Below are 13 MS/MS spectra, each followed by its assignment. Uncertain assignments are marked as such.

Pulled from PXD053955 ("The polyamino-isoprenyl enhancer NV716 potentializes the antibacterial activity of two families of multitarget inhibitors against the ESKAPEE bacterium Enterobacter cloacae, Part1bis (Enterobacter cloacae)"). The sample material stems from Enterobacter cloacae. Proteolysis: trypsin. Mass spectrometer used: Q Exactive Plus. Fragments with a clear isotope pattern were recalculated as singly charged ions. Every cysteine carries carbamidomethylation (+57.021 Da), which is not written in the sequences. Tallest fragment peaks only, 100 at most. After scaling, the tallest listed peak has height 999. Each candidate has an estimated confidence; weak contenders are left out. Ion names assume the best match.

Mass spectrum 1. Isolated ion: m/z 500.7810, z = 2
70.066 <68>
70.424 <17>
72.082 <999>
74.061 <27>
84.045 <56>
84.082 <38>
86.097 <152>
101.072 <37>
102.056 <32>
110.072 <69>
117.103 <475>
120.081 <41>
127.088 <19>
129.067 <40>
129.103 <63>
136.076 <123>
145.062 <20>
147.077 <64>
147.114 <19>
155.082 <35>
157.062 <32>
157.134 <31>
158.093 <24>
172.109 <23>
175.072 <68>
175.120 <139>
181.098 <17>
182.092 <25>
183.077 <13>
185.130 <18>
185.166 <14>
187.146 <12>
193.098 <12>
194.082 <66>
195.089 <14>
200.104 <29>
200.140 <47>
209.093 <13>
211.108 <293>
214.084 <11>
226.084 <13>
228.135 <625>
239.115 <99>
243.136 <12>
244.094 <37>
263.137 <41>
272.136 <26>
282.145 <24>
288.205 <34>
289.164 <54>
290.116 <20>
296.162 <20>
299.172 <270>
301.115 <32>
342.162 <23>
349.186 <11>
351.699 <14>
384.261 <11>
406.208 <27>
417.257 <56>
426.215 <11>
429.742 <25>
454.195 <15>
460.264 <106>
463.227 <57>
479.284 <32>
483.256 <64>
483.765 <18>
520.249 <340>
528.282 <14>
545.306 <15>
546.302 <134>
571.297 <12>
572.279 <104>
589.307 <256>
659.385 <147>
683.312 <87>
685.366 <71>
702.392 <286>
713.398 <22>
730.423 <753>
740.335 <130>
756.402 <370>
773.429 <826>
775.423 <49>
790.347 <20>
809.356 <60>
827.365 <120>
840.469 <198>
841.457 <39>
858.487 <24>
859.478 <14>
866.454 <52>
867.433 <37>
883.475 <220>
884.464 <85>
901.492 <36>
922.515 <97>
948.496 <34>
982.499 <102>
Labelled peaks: 72.082 imm. V | 84.045 imm. Q-NH3 | 86.097 imm. L/I | 101.072 imm. Q | 145.062 int. SG | 158.093 y1-NH3 | 175.120 y1 | 200.140 a2 | 211.108 b2-NH3 | 228.135 b2 | 288.205 y2 | 546.302 y5 | 659.385 y6 | 756.402 y7-NH3 | 773.429 y7 | 883.475 y8-H2O | 884.464 y8-NH3 | 901.492 y8
Best hit: VQNLSGNLR (confidence 90%)
Monoisotopic mass: 999.5461 Da
Mass error: +1.3 ppm
Share of listed intensity explained: 43%
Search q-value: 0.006

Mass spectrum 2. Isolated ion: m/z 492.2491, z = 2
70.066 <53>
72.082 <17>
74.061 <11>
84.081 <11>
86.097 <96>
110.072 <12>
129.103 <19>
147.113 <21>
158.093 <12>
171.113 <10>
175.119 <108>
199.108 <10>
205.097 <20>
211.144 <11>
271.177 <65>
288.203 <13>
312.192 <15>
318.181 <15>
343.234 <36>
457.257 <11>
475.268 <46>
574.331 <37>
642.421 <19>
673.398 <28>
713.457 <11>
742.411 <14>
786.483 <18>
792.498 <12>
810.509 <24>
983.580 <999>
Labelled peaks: none made
Best hit: unidentified

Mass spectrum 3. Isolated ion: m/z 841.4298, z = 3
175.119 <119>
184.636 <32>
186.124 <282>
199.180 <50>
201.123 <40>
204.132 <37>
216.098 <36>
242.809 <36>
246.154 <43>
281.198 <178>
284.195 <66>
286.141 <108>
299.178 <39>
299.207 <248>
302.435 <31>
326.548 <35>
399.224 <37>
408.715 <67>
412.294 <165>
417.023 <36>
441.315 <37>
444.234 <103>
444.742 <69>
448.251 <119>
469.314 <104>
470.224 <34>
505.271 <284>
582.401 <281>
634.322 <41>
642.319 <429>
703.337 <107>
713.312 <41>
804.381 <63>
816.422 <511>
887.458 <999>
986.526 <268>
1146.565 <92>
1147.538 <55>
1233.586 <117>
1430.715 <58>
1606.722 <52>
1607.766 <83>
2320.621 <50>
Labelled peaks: none made
Best hit: unidentified

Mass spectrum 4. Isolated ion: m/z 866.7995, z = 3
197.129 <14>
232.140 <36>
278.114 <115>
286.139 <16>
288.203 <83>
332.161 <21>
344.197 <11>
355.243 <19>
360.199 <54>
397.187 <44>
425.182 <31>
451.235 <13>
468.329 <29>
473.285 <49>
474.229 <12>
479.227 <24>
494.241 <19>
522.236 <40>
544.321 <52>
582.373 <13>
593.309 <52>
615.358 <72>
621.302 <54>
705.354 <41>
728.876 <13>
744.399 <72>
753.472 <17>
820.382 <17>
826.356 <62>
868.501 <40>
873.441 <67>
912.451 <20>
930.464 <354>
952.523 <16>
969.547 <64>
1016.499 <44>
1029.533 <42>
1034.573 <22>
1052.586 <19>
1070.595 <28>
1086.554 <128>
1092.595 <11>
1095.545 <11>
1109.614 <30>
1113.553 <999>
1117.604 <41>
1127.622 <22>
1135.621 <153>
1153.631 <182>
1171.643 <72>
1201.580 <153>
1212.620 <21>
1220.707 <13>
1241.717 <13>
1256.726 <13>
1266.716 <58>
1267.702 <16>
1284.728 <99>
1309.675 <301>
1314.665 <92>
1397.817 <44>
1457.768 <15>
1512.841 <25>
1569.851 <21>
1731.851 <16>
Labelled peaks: none made
Best hit: no reliable match

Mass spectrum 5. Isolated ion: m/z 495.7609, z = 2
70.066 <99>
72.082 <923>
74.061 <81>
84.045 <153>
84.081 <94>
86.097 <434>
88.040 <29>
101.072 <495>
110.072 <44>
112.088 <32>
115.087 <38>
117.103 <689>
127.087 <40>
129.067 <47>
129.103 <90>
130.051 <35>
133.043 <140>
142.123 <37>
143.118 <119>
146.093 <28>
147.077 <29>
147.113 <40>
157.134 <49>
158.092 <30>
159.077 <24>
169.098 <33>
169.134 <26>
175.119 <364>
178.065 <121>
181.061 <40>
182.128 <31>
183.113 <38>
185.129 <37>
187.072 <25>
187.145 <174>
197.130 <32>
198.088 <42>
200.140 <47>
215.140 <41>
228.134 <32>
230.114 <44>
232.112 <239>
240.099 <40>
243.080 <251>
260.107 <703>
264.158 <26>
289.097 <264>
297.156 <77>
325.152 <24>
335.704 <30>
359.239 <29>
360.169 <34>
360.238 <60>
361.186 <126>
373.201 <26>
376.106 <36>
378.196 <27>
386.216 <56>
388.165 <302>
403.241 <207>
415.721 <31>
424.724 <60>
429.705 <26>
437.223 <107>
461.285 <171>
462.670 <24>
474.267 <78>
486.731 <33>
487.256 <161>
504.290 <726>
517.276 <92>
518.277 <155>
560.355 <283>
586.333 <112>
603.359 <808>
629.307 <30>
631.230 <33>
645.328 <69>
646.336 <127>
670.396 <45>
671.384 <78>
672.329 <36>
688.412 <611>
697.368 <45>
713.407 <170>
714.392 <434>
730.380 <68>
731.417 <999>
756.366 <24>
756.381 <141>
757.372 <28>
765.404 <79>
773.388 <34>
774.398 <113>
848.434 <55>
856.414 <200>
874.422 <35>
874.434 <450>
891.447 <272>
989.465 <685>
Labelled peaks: none made
Best hit: no confident match

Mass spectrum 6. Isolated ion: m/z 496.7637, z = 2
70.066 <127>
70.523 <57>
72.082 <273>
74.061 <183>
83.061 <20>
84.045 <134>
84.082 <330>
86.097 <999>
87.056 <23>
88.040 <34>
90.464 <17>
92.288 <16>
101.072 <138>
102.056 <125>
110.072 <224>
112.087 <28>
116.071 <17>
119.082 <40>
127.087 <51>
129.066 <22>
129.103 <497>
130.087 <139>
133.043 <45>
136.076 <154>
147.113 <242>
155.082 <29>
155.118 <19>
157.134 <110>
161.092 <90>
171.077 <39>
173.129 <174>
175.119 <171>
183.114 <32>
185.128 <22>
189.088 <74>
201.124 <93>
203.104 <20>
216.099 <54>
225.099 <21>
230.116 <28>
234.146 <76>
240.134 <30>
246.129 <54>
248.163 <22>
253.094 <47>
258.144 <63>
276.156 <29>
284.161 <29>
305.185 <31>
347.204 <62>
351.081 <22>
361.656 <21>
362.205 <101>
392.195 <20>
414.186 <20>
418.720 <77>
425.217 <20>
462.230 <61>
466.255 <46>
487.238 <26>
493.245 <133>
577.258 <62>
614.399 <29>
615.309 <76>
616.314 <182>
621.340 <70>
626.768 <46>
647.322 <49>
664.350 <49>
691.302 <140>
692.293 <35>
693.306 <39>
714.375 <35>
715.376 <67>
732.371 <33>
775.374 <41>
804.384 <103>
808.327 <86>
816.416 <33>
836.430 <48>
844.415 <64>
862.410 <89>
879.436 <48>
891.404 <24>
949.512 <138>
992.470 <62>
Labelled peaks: none made
Best hit: no confident match

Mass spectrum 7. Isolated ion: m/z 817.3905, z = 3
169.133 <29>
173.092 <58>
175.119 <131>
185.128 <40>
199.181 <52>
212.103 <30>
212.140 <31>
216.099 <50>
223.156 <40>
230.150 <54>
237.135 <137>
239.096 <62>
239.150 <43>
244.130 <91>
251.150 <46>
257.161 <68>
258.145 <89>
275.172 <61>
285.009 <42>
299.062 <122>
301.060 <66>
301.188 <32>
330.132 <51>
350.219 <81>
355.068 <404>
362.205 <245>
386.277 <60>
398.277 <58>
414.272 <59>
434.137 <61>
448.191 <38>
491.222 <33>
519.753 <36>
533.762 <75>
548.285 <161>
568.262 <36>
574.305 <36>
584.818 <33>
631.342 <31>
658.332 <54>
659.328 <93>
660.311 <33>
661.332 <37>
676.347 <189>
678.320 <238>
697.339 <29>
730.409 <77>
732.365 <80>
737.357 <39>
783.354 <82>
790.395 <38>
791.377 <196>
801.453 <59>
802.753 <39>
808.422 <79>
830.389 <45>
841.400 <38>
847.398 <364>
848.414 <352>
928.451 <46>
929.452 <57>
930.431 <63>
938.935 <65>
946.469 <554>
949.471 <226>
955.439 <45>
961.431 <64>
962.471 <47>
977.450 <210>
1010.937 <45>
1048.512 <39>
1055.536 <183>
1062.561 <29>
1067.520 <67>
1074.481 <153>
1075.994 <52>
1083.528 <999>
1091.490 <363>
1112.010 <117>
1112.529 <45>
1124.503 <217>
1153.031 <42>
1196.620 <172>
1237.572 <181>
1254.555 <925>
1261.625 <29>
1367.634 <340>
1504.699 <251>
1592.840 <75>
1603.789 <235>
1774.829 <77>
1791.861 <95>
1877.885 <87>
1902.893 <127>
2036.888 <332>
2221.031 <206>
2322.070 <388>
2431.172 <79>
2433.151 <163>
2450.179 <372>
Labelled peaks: 173.092 y3-NH3++ | 185.128 int. AI | 212.140 b2-H2O | 216.099 int. SQ | 223.156 int. HI-CO | 230.150 b2 | 237.135 int. VH | 251.150 int. HI | 257.161 y2-H2O | 258.145 y2-NH3 | 275.172 y2 | 301.188 b3 | 350.219 int. VHI | 362.205 y3 | 386.277 a4 | 414.272 b4 | 434.137 int. CGTD | 533.762 b10-NH3++ | 548.285 y4 | 574.305 b5 | 658.332 y5-H2O | 676.347 y5 | 732.365 b7 | 737.357 b13++ | 791.377 y6 | 847.398 b8 | 928.451 b9-H2O | 929.452 b9-NH3 | 930.431 y15-NH3++ | 938.935 y15++ | 946.469 b9 | 977.450 y7 | 1055.536 a10 | 1074.481 y8-NH3 | 1083.528 b10 | 1091.490 y8 | 1153.031 y19-NH3++ | 1196.620 b11 | 1254.555 y9 | 1367.634 y10 | 1504.699 y11 | 1603.789 y12 | 1774.829 b15 | 1902.893 b16 | 2036.888 y16 | 2221.031 y18 | 2322.070 y19
Best hit: KTAICGTDVHIYNWDQWSQK (confidence 99%)
Monoisotopic mass: 2449.1485 Da
Mass error: +0.5 ppm
Share of listed intensity explained: 64%
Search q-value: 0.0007

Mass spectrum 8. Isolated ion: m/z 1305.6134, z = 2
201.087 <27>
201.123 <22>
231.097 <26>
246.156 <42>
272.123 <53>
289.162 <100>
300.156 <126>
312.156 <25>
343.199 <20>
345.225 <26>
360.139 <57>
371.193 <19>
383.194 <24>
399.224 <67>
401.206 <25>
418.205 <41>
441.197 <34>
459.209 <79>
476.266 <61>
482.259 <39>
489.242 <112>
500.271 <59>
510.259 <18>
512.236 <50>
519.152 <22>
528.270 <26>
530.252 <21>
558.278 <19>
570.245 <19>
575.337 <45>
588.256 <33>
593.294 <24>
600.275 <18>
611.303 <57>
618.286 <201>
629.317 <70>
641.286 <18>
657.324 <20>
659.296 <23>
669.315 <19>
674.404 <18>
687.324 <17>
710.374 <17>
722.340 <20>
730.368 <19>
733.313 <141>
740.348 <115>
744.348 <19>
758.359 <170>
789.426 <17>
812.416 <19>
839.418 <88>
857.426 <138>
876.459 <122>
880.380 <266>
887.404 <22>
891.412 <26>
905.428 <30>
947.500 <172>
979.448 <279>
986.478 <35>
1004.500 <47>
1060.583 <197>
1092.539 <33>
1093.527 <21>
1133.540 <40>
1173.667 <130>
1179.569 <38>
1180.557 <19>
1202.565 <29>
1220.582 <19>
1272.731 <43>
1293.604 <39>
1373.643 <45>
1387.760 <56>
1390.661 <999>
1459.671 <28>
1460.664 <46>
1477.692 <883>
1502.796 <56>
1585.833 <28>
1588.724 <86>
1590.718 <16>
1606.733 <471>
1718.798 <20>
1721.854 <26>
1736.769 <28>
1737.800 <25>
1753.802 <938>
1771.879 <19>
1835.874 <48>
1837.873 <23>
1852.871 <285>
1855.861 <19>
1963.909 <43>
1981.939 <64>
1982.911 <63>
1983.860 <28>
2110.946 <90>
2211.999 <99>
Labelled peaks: 201.087 int. EA | 201.123 int. VT | 231.097 int. TE | 289.162 y2 | 300.156 b3 | 360.139 int. TEE | 399.224 b4 | 418.205 y3 | 459.209 int. EVTE | 482.259 b5-H2O | 489.242 y4 | 500.271 b5 | 600.275 y5-H2O | 611.303 b6-H2O | 618.286 y5 | 629.317 b6 | 687.324 y12-NH3++ | 733.313 y6 | 740.348 b7-H2O | 758.359 b7 | 839.418 b8-H2O | 857.426 b8 | 880.380 y7 | 979.448 y8 | 986.478 b9-H2O | 1004.500 b9 | 1092.539 y9 | 1133.540 b10 | 1179.569 y10 | 1202.565 b11-H2O | 1293.604 y11 | 1373.643 y12-NH3 | 1390.661 y12 | 1459.671 y13-H2O | 1460.664 y13-NH3 | 1477.692 y13 | 1588.724 y14-H2O | 1606.733 y14 | 1736.769 y15-NH3 | 1753.802 y15 | 1852.871 y16 | 1963.909 y17-H2O | 2110.946 y18 | 2211.999 y19
Best hit: GLEVTEEVFESPNSIVFDEAENR (confidence 99%)
Monoisotopic mass: 2609.2133 Da
Mass error: -0.4 ppm
Share of listed intensity explained: 76%
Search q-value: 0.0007

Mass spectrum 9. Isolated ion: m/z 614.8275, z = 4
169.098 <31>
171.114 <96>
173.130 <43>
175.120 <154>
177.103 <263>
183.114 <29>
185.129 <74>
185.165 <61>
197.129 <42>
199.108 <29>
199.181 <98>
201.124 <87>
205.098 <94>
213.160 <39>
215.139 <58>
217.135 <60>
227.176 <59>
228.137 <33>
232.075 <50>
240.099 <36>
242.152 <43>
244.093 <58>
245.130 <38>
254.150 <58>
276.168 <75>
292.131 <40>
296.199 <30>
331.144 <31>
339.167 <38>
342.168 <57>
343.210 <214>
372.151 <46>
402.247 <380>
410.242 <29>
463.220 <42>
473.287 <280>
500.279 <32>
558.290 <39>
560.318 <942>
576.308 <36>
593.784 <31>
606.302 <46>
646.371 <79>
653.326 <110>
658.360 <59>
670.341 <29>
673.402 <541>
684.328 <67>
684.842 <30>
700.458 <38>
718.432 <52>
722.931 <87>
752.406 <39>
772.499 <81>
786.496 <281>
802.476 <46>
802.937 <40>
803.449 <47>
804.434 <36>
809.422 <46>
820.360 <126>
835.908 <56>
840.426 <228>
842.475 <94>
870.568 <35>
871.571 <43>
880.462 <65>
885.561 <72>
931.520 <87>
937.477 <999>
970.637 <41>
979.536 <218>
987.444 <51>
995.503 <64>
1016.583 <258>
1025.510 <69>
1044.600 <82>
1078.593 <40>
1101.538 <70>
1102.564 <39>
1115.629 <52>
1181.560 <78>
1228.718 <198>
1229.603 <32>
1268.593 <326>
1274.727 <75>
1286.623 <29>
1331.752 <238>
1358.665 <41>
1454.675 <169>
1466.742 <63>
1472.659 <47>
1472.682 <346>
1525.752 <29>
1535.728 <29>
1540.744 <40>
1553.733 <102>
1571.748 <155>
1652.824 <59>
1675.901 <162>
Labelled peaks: 169.098 int. PA | 171.114 int. VA | 173.130 int. IS-CO | 175.120 y1 | 177.103 a2 | 183.114 int. IS-H2O | 185.129 int. AL | 185.165 int. VL-CO | 199.181 int. LI-CO | 201.124 int. IS | 205.098 b2 | 213.160 int. VL | 227.176 int. LI | 228.137 int. AGV | 242.152 int. LQ | 244.093 int. GAD | 292.131 b3 | 331.144 b4-H2O | 372.151 int. QGAD | 402.247 y4 | 410.242 int. PALQ | 473.287 y5 | 560.318 y6 | 606.302 b12-H2O++ | 673.402 y7 | 786.496 y8 | 820.360 b8 | 835.908 b17++ | 885.561 y9 | 1101.538 b11 | 1229.603 b12 | 1268.593 b13-H2O | 1286.623 b13 | 1454.675 b15-H2O | 1472.682 b15 | 1553.733 b16-H2O | 1571.748 b16 | 1652.824 b17-H2O
Best hit: GFSGEDARPALQGADVVLISAGVAR (confidence 99%)
Monoisotopic mass: 2455.2819 Da
Mass error: -0.4 ppm
Share of listed intensity explained: 51%
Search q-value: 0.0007

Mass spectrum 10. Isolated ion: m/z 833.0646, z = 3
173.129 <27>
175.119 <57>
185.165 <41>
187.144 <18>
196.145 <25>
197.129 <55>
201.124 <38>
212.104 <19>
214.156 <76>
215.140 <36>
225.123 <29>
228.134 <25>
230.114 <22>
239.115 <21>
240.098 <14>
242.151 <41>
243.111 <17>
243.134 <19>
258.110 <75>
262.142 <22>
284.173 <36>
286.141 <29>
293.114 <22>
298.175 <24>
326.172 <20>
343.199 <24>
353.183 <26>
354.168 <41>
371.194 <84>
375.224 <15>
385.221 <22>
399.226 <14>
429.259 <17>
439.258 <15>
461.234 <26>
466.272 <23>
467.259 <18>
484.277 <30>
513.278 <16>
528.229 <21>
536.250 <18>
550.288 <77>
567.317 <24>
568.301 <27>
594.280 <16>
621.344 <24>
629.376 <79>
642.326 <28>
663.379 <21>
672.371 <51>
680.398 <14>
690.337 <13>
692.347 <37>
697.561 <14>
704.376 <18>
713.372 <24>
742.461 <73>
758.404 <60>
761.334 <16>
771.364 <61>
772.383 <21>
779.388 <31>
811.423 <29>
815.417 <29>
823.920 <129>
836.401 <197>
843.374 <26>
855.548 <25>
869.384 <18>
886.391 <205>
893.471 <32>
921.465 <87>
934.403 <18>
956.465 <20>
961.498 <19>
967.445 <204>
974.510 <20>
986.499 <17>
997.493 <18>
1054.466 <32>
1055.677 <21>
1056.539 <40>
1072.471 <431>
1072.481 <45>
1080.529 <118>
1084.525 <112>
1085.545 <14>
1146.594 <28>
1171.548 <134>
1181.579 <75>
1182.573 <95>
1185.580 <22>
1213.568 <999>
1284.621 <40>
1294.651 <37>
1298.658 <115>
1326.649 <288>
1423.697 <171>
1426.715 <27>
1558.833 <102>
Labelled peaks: 215.140 int. EI-CO | 225.123 int. EI-H2O | 230.114 a3 | 239.115 int. TH | 240.098 b3-H2O | 243.134 int. EI | 258.110 b3 | 284.173 y2 | 293.114 int. YE | 343.199 a4 | 353.183 b4-H2O | 371.194 b4 | 385.221 y3 | 461.234 b8++ | 466.272 b5-H2O | 484.277 b5 | 513.278 y4 | 528.229 y8-NH3++ | 621.344 b6 | 642.326 y5 | 713.372 b12++ | 758.404 b7 | 771.364 y6 | 886.391 y7 | 893.471 a8 | 921.465 b8 | 1054.466 y8-H2O | 1072.471 y8 | 1084.525 b9 | 1171.548 y9 | 1185.580 a10 | 1213.568 b10 | 1284.621 y10 | 1298.658 a11 | 1326.649 b11
Best hit: AADLLHHYYEIVWDEEQTHK (confidence 99%)
Monoisotopic mass: 2496.1710 Da
Mass error: +0.4 ppm
Share of listed intensity explained: 54%
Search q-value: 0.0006

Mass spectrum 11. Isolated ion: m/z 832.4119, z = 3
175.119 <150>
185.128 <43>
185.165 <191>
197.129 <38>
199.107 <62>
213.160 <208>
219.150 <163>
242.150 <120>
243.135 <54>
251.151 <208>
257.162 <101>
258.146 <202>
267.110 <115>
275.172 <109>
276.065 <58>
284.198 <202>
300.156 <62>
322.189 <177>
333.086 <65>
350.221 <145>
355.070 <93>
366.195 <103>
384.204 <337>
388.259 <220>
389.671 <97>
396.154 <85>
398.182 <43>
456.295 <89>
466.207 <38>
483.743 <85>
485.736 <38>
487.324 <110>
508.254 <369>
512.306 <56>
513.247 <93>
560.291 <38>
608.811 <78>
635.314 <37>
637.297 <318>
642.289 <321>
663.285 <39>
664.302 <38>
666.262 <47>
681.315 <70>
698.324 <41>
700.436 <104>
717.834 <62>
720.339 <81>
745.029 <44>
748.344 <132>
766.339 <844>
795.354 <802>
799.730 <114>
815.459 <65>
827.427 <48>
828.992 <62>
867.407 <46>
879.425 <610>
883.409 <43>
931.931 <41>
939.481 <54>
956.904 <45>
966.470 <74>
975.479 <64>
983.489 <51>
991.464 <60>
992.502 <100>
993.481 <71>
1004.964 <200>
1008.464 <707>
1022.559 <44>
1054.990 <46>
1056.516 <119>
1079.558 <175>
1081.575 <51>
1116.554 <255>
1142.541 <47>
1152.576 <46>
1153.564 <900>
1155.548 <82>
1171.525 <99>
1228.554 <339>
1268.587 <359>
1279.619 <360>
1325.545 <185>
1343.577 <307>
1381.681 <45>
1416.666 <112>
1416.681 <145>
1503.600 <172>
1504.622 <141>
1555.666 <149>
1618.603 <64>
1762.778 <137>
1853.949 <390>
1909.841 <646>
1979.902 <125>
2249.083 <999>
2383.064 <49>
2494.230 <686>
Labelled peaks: 219.150 a2 | 257.162 y2-H2O | 258.146 y2-NH3 | 275.172 y2 | 350.221 int. VLH | 366.195 b3-H2O | 384.204 b3 | 388.259 y3 | 396.154 int. HEE | 483.743 b8++ | 487.324 y4 | 513.247 b4 | 608.811 b10++ | 642.289 b5 | 700.436 y7 | 815.459 y8 | 867.407 b7 | 966.470 b8 | 983.489 y18-NH3++ | 1004.964 b18++ | 1056.516 y19++ | 1079.558 b9 | 1116.554 y11 | 1279.619 y12 | 1416.681 y13 | 1853.949 y17 | 1909.841 b17 | 2249.083 y20
Best hit: VFHEEPQVLHYDADDGGVVLQK (confidence 99%)
Monoisotopic mass: 2494.2129 Da
Mass error: +0.4 ppm
Share of listed intensity explained: 34%
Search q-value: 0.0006

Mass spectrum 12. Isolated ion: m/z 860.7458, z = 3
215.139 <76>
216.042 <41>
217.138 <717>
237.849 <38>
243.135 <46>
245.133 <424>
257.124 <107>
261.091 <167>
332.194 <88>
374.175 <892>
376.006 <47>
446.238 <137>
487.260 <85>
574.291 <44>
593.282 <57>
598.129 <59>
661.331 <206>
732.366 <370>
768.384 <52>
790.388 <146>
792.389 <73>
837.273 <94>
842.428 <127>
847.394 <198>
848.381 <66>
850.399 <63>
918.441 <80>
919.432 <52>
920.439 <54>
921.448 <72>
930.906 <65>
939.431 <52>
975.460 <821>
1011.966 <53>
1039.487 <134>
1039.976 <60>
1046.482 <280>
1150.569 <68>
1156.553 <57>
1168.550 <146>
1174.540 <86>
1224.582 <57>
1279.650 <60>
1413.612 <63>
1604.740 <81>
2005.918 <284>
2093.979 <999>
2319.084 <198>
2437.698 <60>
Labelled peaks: 215.139 int. EI-CO | 217.138 a2 | 243.135 int. EI | 245.133 b2 | 257.124 int. QQ | 261.091 int. ME | 332.194 y3 | 374.175 b3 | 446.238 y4 | 487.260 b4 | 574.291 y5 | 661.331 y6 | 732.366 y7 | 847.394 y8 | 918.441 y9 | 939.431 y18-NH3++ | 975.460 y10 | 1011.966 y19++ | 1046.482 y11 | 1150.569 b10 | 1156.553 y12-H2O | 1168.550 y22++ | 1174.540 y12 | 2005.918 y19-NH3 | 2093.979 y20 | 2319.084 y22-NH3
Best hit: LMEIAQQQHAQQQAGADASQNNAK (confidence 99%)
Monoisotopic mass: 2579.2147 Da
Mass error: +0.4 ppm
Share of listed intensity explained: 80%
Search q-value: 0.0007

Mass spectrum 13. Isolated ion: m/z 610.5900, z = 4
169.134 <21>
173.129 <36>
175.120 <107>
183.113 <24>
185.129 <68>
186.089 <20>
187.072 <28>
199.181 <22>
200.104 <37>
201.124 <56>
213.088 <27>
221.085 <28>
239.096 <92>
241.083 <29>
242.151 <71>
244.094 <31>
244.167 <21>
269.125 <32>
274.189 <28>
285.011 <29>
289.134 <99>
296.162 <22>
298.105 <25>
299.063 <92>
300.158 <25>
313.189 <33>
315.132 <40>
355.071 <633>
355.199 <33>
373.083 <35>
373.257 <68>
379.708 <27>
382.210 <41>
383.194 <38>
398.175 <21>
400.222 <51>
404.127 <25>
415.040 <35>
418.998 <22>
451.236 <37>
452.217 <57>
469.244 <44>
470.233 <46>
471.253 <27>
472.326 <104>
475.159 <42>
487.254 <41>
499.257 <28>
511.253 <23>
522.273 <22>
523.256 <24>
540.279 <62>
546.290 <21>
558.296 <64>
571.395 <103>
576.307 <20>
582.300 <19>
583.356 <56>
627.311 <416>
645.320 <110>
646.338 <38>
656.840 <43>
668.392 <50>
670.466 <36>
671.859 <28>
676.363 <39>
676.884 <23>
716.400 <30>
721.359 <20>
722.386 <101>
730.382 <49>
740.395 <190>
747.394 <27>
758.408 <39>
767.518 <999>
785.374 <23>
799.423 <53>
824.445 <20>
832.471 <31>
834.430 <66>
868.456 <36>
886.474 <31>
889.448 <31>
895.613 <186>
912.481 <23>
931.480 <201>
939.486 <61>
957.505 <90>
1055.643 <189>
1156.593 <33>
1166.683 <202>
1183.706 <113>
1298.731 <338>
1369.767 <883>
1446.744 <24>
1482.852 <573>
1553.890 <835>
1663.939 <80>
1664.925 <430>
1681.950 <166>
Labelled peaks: 173.129 int. LS-CO | 175.120 y1 | 183.113 int. LS-H2O | 185.129 int. AI | 186.089 b2 | 187.072 int. AD | 200.104 int. QA | 201.124 int. LS | 242.151 int. LQ | 244.094 int. DQ | 269.125 b3-H2O | 274.189 y2 | 289.134 int. CK | 300.158 int. IAD | 313.189 int. LQA | 315.132 int. ADQ | 373.257 y3 | 382.210 b4-H2O | 383.194 b4-NH3 | 400.222 b4 | 404.127 int. DQC | 469.244 b5-H2O | 472.326 y4 | 475.159 int. ADQC | 487.254 b5 | 540.279 b6-H2O | 558.296 b6 | 571.395 y5 | 627.311 b7-H2O | 645.320 b7 | 670.466 y6 | 740.395 b8-H2O | 758.408 b8 | 767.518 y7 | 832.471 y15-H2O++ | 868.456 b9-H2O | 886.474 b9 | 895.613 y8 | 939.486 b10-H2O | 957.505 b10 | 1055.643 y9 | 1166.683 y10-NH3 | 1183.706 y10 | 1298.731 y11 | 1369.767 y12 | 1482.852 y13 | 1553.890 y14 | 1663.939 y15-H2O | 1664.925 y15-NH3 | 1681.950 y15
Best hit: QGTLSASLQAIADQCKPVVVVVR (confidence 99%)
Monoisotopic mass: 2438.3315 Da
Mass error: -0.3 ppm
Share of listed intensity explained: 75%
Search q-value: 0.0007